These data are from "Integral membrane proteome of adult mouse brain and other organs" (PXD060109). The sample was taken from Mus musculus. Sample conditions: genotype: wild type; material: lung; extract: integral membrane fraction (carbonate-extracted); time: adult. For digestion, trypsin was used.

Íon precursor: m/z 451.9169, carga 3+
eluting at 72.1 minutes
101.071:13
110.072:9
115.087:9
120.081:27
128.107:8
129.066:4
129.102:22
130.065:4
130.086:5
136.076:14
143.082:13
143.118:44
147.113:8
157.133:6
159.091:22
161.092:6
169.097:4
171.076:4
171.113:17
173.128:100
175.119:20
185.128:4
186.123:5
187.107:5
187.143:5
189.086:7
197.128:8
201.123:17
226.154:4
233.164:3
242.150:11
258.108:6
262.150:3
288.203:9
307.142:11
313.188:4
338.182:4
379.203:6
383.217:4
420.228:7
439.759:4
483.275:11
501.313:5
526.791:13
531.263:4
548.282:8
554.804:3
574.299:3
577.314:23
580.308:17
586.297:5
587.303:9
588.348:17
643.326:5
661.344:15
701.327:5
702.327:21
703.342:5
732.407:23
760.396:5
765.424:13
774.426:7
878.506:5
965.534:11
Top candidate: TVTSSLK[+57.0215]ELYR, 0.90
Matched intensity: 37%
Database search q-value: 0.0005
Measured neutral mass: 1352.729 Da
Order not fixed by the main ion series: T1-V2, E8-L9
Fragment ions:
y1: 175.119
y2: 338.182
y4: 580.308
y5: 765.424
y5 2+: 383.217
y6: 878.506
y6 2+: 439.759
y7: 965.534
y7 2+: 483.275
y8 2+: 526.791
y9 2+: 577.314
b2: 201.123
b7: 774.426
b7-NH3 2+: 379.203
a2: 173.128
immonium Y: 136.076